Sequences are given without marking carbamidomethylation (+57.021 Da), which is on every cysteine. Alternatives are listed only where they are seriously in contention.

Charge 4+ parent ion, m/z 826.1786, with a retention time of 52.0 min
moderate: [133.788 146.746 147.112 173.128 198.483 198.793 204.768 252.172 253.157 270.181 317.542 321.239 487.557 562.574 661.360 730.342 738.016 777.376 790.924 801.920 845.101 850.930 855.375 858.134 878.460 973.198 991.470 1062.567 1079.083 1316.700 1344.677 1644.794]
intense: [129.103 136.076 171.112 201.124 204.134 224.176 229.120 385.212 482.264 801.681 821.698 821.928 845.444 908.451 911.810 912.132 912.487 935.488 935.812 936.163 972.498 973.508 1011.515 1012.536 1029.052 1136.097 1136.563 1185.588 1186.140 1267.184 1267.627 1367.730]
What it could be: {"[Acetyl]-VKDLATVYVDVLKDSGRDYVSQFEGSALGK": "90%"}
Calculated mass: 3300.6878 Da
Cleavages seen: 14 of 29
Protein match: Apolipoprotein A-I (APOA1, P02647)
Protein positions: 35-64
Species: Homo sapiens
Peak labels:
y1 +K 147.112
y2 +G 204.134
y7 661.360
y16++ 850.930
y17++ +D 908.451
y18++ +K 972.498
y21++ +DVL 1136.097
y22++ +V 1185.588
y23+++ +Y 845.101
y24++ +V 1316.700
y25+++ +T 911.810
y26+++ +A 935.488
y27+++ +L 973.198
y28+++ +D 1011.515
b2 +[Acetyl]-VK 270.181
b3 +D 385.212
y1-H2O 129.103
y12-H2O 1267.627
b2-H2O 252.172
b2-NH3 253.157
parent-H2O++++ 821.698
parent-NH3++++ 821.928
immonium Y 136.076

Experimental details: The sample comes from Homo sapiens. Enzyme used for proteolysis: trypsin. For these spectra the fragmentation method was HCD.